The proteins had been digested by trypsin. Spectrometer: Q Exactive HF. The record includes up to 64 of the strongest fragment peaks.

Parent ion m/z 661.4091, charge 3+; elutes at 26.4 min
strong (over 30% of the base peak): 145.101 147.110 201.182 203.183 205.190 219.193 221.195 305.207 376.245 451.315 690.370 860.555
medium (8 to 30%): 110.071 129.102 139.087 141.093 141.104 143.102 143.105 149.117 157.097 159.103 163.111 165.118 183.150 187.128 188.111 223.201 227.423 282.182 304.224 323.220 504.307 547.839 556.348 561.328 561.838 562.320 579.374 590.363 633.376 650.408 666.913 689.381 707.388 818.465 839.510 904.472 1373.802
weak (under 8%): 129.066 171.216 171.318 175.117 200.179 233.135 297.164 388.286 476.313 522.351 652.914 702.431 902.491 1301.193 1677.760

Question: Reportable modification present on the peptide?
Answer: Yes. On the peptide: an iTRAQ 8-plex tag on the N-terminus, an iTRAQ 8-plex tag on K5 and an iTRAQ 8-plex tag on K11.

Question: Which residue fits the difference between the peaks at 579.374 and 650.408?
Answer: For a gap of 71.034, the match is alanine (A), with residue mass 71.037.

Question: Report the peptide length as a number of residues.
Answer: 11 amino acid residues.

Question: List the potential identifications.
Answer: (itraq8)-AQGEK(itraq8)PLAGAK(itraq8), 0.99

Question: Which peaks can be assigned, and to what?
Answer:
mz,ion
376.245,b(1)
451.315,y(1)
860.555,y(6)
690.370,b(4)
579.374,y(3)
504.307,b(2)
650.408,y(4)
561.328,b(3)
561.838,b(5)^2
666.913,b(7)^2
633.376,y(4)-NH3
282.182,internal PLA
522.351,y(2)
476.313,a(2)
702.431,b(8)^2

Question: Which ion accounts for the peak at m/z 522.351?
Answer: m/z 522.351 = y(2); the last 2 residues (AK), charge 1+.